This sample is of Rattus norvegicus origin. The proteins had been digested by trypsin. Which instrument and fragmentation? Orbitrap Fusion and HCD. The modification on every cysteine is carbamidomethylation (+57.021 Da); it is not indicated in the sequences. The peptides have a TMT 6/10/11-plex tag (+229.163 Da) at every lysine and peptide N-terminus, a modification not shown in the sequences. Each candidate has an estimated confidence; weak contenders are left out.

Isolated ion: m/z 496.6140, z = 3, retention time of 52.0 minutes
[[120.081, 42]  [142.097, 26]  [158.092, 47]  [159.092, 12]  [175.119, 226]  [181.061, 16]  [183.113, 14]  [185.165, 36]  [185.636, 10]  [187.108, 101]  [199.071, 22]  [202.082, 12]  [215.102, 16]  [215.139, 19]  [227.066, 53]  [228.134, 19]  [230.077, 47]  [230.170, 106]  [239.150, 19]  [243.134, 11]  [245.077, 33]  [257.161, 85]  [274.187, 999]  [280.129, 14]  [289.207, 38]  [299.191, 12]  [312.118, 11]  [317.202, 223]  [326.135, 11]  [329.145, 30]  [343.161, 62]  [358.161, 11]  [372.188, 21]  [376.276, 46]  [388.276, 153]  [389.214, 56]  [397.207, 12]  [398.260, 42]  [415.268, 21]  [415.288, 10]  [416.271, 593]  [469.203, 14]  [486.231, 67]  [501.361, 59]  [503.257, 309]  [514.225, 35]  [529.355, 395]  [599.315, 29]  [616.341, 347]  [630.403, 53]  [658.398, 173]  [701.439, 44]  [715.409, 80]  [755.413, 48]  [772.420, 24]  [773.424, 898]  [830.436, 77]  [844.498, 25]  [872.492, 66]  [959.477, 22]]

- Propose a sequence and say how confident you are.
  SVIEDVINDVR, probability 99%

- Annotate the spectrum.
  274.19 -> y2+; 773.42 -> b5+; 416.27 -> b2+; 529.36 -> b3+; 616.34 -> y5+; 503.26 -> y4+; 175.12 -> y1+; 317.20 -> b1+; 658.40 -> b4+; 388.28 -> a2+; 230.17 -> cleaved tag; 187.11 -> int DV-CO; 257.16 -> y2-NH3+; 715.41 -> y6+; 830.44 -> y7+; 486.23 -> y4-NH3+; 872.49 -> b6+; 343.16 -> int IND; 501.36 -> a3+; 389.21 -> y3+; 630.40 -> a4+; 227.07 -> int ED-H2O; 755.41 -> b5-H2O+; 158.09 -> y1-NH3+; 230.08 -> int ND; 398.26 -> b2-H2O+; 289.21 -> a1+; 245.08 -> int ED; 329.15 -> int NDV; 599.32 -> y5-NH3+; 844.50 -> a6+; 959.48 -> y8+; 372.19 -> y3-NH3+; 215.14 -> int IE-CO; 228.13 -> int IN; 215.10 -> int DV; 202.08 -> int ND-CO; 358.16 -> int IED; 243.13 -> int IE

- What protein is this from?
  Transcription initiation factor IIA subunit 1 (Gtf2a1, O08949), residues 16 to 26.